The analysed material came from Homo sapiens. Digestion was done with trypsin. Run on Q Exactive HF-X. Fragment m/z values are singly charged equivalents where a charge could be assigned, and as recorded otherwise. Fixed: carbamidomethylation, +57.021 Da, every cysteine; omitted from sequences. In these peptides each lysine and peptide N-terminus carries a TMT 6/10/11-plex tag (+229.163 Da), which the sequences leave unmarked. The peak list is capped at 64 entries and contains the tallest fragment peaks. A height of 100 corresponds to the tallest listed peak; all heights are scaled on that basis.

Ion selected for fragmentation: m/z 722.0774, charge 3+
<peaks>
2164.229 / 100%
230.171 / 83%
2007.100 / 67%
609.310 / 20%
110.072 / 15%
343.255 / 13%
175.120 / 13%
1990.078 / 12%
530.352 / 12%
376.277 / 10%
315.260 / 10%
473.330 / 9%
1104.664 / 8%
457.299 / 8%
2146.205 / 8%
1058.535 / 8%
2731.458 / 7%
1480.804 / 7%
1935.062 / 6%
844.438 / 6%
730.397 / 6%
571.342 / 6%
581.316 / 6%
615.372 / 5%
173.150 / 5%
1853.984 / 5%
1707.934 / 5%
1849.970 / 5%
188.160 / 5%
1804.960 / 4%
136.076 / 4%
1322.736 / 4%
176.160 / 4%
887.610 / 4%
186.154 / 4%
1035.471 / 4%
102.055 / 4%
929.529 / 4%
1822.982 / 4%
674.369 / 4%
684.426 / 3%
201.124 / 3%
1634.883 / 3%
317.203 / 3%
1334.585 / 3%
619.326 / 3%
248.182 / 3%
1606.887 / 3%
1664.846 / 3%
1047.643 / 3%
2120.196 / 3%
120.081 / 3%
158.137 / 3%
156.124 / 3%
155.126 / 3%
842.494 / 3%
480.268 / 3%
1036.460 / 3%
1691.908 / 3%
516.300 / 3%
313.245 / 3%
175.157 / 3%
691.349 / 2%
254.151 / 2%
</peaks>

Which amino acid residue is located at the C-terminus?
K (lysine).

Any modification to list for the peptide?
The answer is no.

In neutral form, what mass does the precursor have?
In daltons, 2163.210, from (m/z − 1.00728) × 3.

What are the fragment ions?
230.171 -> tag ion, 315.260 -> a1, 343.255 -> b1, 376.277 -> y1, 457.299 -> b2, 473.330 -> y2, 530.352 -> y3, 571.342 -> b4, 684.426 -> b5, 842.494 -> b7, 887.610 -> y4, 929.529 -> b8, 1047.643 -> y5, 1104.664 -> y6, 1322.736 -> y8, 1480.804 -> y10, 1606.887 -> a12, 1634.883 -> b12, 1691.908 -> b13, 1707.934 -> y13, 1804.960 -> y14-NH3, 2164.229 -> precursor

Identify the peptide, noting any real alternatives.
- LNGGLGTSMGCKGPK: 0.99

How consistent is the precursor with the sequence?
Against the calculated m/z of 722.0777, the error is -0.4 ppm.

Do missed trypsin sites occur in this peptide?
The missed-cleavage count is 1, with no cut after K12.

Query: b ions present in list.
b1, b2, b4, b5, b7, b8, b12 and b13.